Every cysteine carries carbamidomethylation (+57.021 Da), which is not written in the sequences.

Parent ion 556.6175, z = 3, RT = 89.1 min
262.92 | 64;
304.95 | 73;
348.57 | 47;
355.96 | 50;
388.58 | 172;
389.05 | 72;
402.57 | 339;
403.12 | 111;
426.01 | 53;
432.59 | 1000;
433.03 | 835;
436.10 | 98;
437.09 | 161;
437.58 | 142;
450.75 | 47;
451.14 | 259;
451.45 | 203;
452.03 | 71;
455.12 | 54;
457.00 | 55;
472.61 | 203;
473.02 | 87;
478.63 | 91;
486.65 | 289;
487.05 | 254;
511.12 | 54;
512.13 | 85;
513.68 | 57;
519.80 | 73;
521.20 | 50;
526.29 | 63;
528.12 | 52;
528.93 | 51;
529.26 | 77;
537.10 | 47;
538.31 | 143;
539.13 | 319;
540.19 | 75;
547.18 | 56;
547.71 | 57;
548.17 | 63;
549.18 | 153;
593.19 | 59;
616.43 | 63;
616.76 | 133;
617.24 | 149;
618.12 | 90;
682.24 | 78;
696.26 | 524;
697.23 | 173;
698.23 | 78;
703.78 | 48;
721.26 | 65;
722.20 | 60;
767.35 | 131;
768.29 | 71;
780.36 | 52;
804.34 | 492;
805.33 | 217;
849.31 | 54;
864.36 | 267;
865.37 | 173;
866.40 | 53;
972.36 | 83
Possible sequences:
#1 FHAVYWPAFLMSAK (confident, 99%)
Modifications: none
Elemental formula: C83H114N18O17S
Error: -1.4 ppm
Explained intensity: 51%
Backbone bonds with an ion: 7 of 13
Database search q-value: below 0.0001
Residues whose order the peaks leave open: F1-V4, Y5-W6, S12-K14
Explained peaks:
262.92 | 64 [?];
304.95 | 73 [?];
348.57 | 47 [y6++];
355.96 | 50 [?];
388.58 | 172 [?];
389.05 | 72 [?];
402.57 | 339 [b6++];
403.12 | 111 [?];
426.01 | 53 [?];
432.59 | 1000 [y8++];
433.03 | 835 [?];
436.10 | 98 [y4+];
437.09 | 161 [b4-H2O+];
437.58 | 142 [?];
450.75 | 47 [?];
451.14 | 259 [b7++];
451.45 | 203 [?];
452.03 | 71 [?];
455.12 | 54 [b4+];
457.00 | 55 [?];
472.61 | 203 [?];
473.02 | 87 [?];
478.63 | 91 [?];
486.65 | 289 [b8++];
487.05 | 254 [?];
511.12 | 54 [?];
512.13 | 85 [?];
513.68 | 57 [?];
519.80 | 73 [?];
521.20 | 50 [?];
526.29 | 63 [?];
528.12 | 52 [?];
528.93 | 51 [?];
529.26 | 77 [?];
537.10 | 47 [?];
538.31 | 143 [?];
539.13 | 319 [?];
540.19 | 75 [?];
547.18 | 56 [?];
547.71 | 57 [?];
548.17 | 63 [?];
549.18 | 153 [y5+];
593.19 | 59 [?];
616.43 | 63 [?];
616.76 | 133 [?];
617.24 | 149 [b10++];
618.12 | 90 [?];
682.24 | 78 [b11++];
696.26 | 524 [y6+];
697.23 | 173 [y6+ iso1];
698.23 | 78 [?];
703.78 | 48 [?];
721.26 | 65 [?];
722.20 | 60 [?];
767.35 | 131 [y7+];
768.29 | 71 [y7+ iso1];
780.36 | 52 [?];
804.34 | 492 [b6+];
805.33 | 217 [b6+ iso1];
849.31 | 54 [?];
864.36 | 267 [y8+];
865.37 | 173 [y8+ iso1];
866.40 | 53 [?];
972.36 | 83 [b8+]

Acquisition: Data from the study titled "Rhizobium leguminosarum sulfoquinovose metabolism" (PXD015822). Biological source: Rhizobium cf. leguminosarum. The sample: material: whole cell lysate; treatment: sulfoquinovose. Peptides were produced with trypsin as the protease. Instrument used: LTQ Orbitrap Elite. Fragmentation used: CID. Low-resolution MS/MS; allow 0.5 m/z on fragment masses.